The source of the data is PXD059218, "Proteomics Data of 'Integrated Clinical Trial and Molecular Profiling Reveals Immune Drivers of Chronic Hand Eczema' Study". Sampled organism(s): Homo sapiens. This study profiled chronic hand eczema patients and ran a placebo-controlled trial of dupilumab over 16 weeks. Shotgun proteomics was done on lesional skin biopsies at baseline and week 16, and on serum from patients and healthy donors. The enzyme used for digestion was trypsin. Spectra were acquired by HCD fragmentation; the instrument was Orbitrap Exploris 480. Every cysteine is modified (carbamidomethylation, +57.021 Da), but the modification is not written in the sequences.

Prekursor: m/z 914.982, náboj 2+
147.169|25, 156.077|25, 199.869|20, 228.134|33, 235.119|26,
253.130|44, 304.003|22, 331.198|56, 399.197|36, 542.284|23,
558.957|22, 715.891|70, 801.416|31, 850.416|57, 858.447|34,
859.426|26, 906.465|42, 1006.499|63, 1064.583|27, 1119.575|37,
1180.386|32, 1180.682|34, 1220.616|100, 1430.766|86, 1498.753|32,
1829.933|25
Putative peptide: INGNPITIFQERDPSK
Certainty: 99%
Close rivals: none close
Formula: C80H129N23O26
Intensity explained: 63%
Source protein: Glyceraldehyde-3-phosphate dehydrogenase (GAPDH, P04406)
Residues: 69-84
Organism: Homo sapiens
Neutral mass: 1827.949 Da
Peptide ends: one end was not made by the enzyme
Labelled peaks: 228.134 = b2 | 331.198 = y3 | 399.197 = b4 | 715.891 = y12++ | 801.416 = y14++ | 858.447 = y15++ | 859.426 = y7 | 906.465 = precursor-NH3++ | 1006.499 = y8 | 1119.575 = y9 | 1220.616 = y10 | 1430.766 = y12 | 1498.753 = b13